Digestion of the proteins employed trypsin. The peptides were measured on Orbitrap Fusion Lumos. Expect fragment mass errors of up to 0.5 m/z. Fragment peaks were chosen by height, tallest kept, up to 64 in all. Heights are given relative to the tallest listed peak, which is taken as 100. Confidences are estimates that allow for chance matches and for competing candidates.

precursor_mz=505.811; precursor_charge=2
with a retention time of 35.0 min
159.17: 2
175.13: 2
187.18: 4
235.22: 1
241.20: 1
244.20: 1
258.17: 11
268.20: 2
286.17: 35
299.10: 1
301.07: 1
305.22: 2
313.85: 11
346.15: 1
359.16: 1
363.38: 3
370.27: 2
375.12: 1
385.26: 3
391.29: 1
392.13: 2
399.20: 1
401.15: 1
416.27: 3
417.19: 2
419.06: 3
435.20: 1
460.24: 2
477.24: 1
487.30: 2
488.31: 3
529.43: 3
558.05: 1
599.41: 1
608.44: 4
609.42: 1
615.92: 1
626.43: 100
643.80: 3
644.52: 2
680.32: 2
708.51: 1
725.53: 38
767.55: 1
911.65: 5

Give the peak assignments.
416.27 (y3), 529.43 (y4), 626.43 (y5), 313.85 (y5(2+)), 725.53 (y6), 363.38 (y6(2+)), 911.65 (y7), 286.17 (b2), 385.26 (b3), 608.44 (y5-H2O), 258.17 (a2)

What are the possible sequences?
VWVPIIQR
Certainty: 0.99

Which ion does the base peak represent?
mz=626.43; ion=y5; description=the last 5 residues (PIIQR), charge 1+

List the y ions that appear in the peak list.
y3, y4, y5, y6 and y7.

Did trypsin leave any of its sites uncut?
Missed cleavages: none.

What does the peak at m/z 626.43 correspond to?
The m/z 626.43 peak is y5, meaning the last 5 residues (PIIQR), charge 1+.